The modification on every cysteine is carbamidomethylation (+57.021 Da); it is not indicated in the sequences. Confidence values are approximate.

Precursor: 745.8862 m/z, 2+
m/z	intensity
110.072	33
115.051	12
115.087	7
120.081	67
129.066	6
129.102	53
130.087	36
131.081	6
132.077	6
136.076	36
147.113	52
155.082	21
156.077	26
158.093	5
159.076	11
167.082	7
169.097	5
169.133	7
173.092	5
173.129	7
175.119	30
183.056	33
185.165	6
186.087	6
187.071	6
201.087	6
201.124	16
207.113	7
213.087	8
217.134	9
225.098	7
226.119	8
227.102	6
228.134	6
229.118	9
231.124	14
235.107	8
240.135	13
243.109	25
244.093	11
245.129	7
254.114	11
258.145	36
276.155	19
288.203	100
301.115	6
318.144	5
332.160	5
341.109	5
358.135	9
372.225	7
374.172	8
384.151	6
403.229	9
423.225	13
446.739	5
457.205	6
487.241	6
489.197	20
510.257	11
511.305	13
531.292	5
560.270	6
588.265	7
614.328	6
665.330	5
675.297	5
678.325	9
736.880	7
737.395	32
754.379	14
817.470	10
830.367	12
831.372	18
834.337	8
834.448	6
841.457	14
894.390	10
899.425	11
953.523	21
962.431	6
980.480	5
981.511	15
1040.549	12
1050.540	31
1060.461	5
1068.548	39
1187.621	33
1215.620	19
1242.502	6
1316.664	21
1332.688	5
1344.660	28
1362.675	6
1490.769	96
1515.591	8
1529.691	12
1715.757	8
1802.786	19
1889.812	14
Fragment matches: 147.113 is y1 +K, 276.155 is y2 +E, 423.225 is y3 +F, 510.257 is y4 +S, 754.379 is y6 +PF, 980.480 is y8 +PE, 1332.688 is y11 +PVR, 159.076 is b2 +TG, 511.305 is b5 +PVR, 737.395 is b7 +PE, 834.448 is b8 +P, 981.511 is b9 +F, 1068.548 is b10 +S, 1215.620 is b11 +F, 1344.660 is b12 +E, 129.102 is y1-H2O, 130.087 is y1-NH3, 258.145 is y2-H2O, 1050.540 is b10-H2O, 131.081 is a2, 228.134 is a3, 953.523 is a9, 1040.549 is a10, 1187.621 is a11, 1316.664 is a12, 736.880 is p-H2O++, 1490.769 is p, 332.160 is internal PFS, 374.172 is internal EPF, 120.081 is imm F
Suggested sequence: TGPVRPEPFSFEK
Assignment confidence: 99%
Alternative assignments: nothing close
Mods: none
Chemical formula: C69H103N17O20
Theoretical neutral mass: 1489.7565 Da
Intensity explained: 47%
Bonds covered: 8 of 12
Order not shown by the fragments: T1-G2, P3-R5, P6-E7

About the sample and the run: Organisms in this study: Spodoptera frugiperda and Trichoplusia ni. Protein digestion was performed with trypsin. Fragment m/z values are singly charged equivalents where a charge could be assigned, and as recorded otherwise.